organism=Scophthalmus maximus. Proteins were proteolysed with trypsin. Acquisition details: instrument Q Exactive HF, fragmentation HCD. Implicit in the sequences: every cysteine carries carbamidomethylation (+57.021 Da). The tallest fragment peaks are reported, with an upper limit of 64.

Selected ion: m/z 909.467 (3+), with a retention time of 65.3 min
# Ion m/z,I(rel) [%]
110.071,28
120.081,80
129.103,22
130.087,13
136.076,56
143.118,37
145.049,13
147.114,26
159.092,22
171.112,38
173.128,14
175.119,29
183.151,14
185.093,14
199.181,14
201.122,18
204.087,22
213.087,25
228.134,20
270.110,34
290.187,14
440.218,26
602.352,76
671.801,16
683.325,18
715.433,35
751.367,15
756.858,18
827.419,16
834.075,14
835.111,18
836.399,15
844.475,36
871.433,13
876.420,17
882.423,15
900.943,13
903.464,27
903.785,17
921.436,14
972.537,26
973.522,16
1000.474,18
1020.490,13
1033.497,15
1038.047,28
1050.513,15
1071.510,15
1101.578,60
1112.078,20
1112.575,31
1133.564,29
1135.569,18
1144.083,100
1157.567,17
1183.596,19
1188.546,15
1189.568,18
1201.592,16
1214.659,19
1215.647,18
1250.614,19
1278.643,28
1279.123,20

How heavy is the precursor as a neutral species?
(m/z − 1.00728) × 3 = 2725.379 Da.

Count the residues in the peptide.
The peptide has 25 residues.

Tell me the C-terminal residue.
Lysine (K).

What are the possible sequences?
- VAGPDPDLRPAM[Oxidation]EFIEQELPGSTLK, 99%

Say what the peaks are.
120.081 immonium F | 129.103 y1-H2O | 130.087 y1-NH3 | 143.118 a2 | 147.114 y1 | 171.112 b2 | 185.093 internal PD-CO | 213.087 internal PD | 228.134 b3 | 270.110 internal GPD | 440.218 b5 | 602.352 y6 | 683.325 b13^2 | 715.433 y7 | 756.858 b14^2 | 844.475 y8 | 903.464 y16^2 | 903.785 precursor-NH3^3 | 972.537 y9 | 1038.047 y18^2 | 1101.578 y10 | 1112.078 y20-CH4SO^2 | 1112.575 y20-CH4SO^2 isotope | 1135.569 y20-NH3^2 | 1144.083 y20^2 | 1201.592 y21^2 | 1214.659 y11 | 1278.643 y23^2

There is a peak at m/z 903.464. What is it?
The peak at m/z 903.464 is y16^2: the last 16 residues (PAMEFIEQELPGSTLK), charge 2+.

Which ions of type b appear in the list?
b2, b3, b5, b13 and b14.

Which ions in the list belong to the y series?
y1, y6, y7, y8, y9, y10, y11, y16, y18, y20, y21 and y23.

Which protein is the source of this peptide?
P-type phospholipid transporter (F2P81_010491, A0A6A4SVT0), residues 2188 to 2212; number of other genes with the same peptide: 2.